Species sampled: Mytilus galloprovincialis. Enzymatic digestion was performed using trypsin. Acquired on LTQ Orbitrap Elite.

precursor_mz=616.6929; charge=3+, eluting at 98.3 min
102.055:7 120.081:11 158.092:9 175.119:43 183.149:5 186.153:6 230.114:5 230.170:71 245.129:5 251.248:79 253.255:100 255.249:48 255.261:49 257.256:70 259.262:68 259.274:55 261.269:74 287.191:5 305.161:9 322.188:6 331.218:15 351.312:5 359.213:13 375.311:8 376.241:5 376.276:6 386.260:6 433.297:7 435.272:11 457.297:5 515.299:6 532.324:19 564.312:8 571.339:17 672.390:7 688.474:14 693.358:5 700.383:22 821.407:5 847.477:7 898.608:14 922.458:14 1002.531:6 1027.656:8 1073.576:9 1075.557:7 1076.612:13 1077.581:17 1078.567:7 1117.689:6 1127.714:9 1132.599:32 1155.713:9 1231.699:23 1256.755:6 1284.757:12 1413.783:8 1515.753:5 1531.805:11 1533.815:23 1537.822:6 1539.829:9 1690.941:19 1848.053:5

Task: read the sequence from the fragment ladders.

Taking the precursor at m/z 616.6929 with its charge of 3+, we get a neutral mass of 1847.057 Da.

The y series goes from the C-terminus, and its starting value is water plus a proton (19.018):
y1 175.119: +156.101 = R
y2 322.188: +147.069 = F
y3 435.272: +113.084 = L/I
y4 564.312: +129.040 = E
y5 693.358: +129.046 = E
y6 821.407: +128.049 = Q
y7 922.458: +101.051 = T
y9 1132.599: +210.141 = a gap that fits L/I + P (order open)
Between the last y ion and the whole peptide (MH+): 715.47 = a gap that fits E + K(+229.16), after taking off the terminal +229.16 (order open)

The b ions, taken from the N-terminus, build up from a proton (1.007):
b1 359.213: +358.206 = E with the terminal +229.16
b? 1027.656: +668.443 = a gap of unknown composition
b? 1155.713: +128.057 = Q
b? 1284.757: +129.044 = E

From b 359.213, y 1132.599 and the neutral mass: 357.26 = K(+229.16)

Reading, N- to C-terminus: [+229.1629]-EK[+229.1629]{210.141}TQEELFR (unresolved stretches are given as masses). I and L are not distinguished.

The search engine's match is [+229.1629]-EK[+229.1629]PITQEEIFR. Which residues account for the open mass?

210.141 = PI (calculated 210.137)
Calculated mass 1847.056 Da; observed 1847.057 Da.

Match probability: 99%
Fragment ions: y1 = 175.12 | y2 = 322.19 | y3 = 435.27 | y4 = 564.31 | y5 = 693.36 | y6 = 821.41 | y7 = 922.46 | y9 = 1132.60 | b1 = 359.21 | b5 = 1027.66 | b6 = 1155.71 | b7 = 1284.76 | y1-NH3 = 158.09 | y2-NH3 = 305.16 | a1 = 331.22 | a2 = 688.47 | a6 = 1127.71 | a7 = 1256.76 | prec = 1848.05 | Imm-E = 102.06 | Imm-F = 120.08 | intact tag = 230.17